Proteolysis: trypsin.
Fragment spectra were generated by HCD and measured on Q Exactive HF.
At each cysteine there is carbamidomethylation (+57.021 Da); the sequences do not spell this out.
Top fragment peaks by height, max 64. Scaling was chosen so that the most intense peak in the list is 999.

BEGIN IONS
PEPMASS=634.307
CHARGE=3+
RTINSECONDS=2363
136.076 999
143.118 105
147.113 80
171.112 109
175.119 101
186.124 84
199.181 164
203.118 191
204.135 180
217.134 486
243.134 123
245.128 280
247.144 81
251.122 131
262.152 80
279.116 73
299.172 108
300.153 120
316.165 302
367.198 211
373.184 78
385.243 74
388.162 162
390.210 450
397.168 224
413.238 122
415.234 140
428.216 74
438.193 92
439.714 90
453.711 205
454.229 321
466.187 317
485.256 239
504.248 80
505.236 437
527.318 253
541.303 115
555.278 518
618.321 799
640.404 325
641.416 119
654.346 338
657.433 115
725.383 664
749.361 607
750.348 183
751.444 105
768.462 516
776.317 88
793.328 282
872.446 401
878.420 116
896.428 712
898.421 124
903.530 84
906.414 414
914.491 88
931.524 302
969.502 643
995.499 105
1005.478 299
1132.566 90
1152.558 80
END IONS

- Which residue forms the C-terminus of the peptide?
  Arginine [R].

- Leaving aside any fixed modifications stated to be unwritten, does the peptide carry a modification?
  No, nothing to report.

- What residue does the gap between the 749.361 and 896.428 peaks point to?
  The interval measures 147.067 and matches phenylalanine (F), residue mass 147.068.

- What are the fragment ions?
  175.119 (y1), 262.152 (y2), 373.184 (y3-NH3), 388.162 (b7-H2O 2+), 390.210 (y3), 397.168 (b7 2+), 438.193 (a4), 439.714 (y7-H2O 2+), 453.711 (b8 2+), 466.187 (b4), 505.236 (y4), 618.321 (y5), 749.361 (y6), 793.328 (b7), 878.420 (y7-H2O), 896.428 (y7), 906.414 (b8), 995.499 (y8), 1005.478 (b9), 1152.558 (b10)

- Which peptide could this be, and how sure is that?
  CPAHPTELVFMLDQSR (0.99)
Another precursor seems to contribute: KVLEGLQYPFAVTSYGK, charge 3, m/z 634.01; its peaks: 147.113 (y1), 204.135 (y2), 367.198 (y3), 454.229 (y4), 527.318 (b5), 555.278 (y5), 640.404 (b6), 654.346 (y6), 725.383 (y7), 768.462 (b7), 872.446 (y8), 931.524 (b8), 969.502 (y9), 1132.566 (y10)